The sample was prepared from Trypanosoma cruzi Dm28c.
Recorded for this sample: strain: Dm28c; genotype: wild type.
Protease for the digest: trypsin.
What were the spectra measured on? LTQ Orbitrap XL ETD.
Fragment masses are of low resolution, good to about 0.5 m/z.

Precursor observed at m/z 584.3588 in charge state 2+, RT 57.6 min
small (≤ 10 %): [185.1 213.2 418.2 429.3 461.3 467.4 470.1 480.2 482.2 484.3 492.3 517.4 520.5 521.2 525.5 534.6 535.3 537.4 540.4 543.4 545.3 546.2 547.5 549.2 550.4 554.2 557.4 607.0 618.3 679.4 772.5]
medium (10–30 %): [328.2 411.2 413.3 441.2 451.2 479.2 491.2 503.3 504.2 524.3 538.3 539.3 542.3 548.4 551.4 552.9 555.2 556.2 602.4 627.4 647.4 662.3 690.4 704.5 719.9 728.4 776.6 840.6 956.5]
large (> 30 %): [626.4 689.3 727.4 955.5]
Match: VLDITPLIQR
Confidence in the match: 0.99
Chemical formula: C53H94N14O15; Mass error: +0.6 ppm; Intensity explained: 42%; Observed mass: 1166.703 Da; Order taken from the database: P6-R10
Labelled peaks:
  626.4 y(5)
  727.4 y(6)
  840.6 y(7)
  955.5 y(8)
  535.3 y(9)++
  213.2 b(2)
  328.2 b(3)
  441.2 b(4)
  542.3 b(5)
  524.3 b(5)-H2O
  185.1 a(2)
  413.3 a(4)
  525.5 b(5)-H2O isotope
  543.4 b(5) isotope
  627.4 y(5) isotope
  728.4 y(6) isotope
  956.5 y(8) isotope